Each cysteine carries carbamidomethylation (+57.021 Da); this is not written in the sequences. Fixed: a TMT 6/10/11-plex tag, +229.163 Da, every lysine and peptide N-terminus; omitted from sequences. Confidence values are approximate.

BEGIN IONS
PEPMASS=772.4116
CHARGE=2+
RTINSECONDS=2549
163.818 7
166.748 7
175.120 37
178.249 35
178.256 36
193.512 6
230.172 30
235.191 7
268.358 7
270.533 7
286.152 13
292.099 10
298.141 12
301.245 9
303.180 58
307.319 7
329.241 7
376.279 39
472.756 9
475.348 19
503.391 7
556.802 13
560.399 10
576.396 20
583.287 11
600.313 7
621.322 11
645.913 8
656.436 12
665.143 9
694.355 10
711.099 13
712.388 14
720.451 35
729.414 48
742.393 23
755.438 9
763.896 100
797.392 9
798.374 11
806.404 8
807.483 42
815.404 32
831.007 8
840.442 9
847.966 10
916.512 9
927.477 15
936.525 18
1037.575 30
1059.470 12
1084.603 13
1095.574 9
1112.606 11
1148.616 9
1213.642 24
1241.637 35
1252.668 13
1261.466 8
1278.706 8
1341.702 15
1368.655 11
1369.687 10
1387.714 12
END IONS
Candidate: VREDQSPAEQR (99%)
Modifications: only the fixed ones | Chemical formula: C60[13C]4H107N20[15N]O23 | Calculated monoisotopic mass: 1542.7953 Da | Matched intensity: 52% | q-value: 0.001 | Protein match: Hydroxypyruvate isomerase (Dhaf_1174, B8G117) | Species: Desulfitobacterium hafniense
Annotated peaks: 175.12 is y1; 230.17 is cleaved tag; 286.15 is y2-NH3; 298.14 is PAE internal; 301.25 is a1; 303.18 is y2; 329.24 is b1; 472.76 is b6 2+; 556.80 is b8 2+; 583.29 is y5-NH3; 600.31 is y5; 621.32 is b9 2+; 712.39 is b4-NH3; 729.41 is b4; 763.90 is precursor-NH3 2+; 797.39 is y7-H2O; 798.37 is y7-NH3; 815.40 is y7; 840.44 is b5-NH3; 927.48 is b6-NH3; 1059.47 is y9; 1084.60 is a8; 1095.57 is b8-NH3; 1112.61 is b8; 1213.64 is a9; 1241.64 is b9; 1341.70 is a10; 1369.69 is b10

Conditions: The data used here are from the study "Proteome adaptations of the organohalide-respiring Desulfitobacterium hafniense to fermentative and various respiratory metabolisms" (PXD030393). Organism of origin: Desulfitobacterium hafniense DCB-2. Protease used: trypsin. For these measurements the instrument was Orbitrap Fusion Lumos and fragmentation was done by HCD.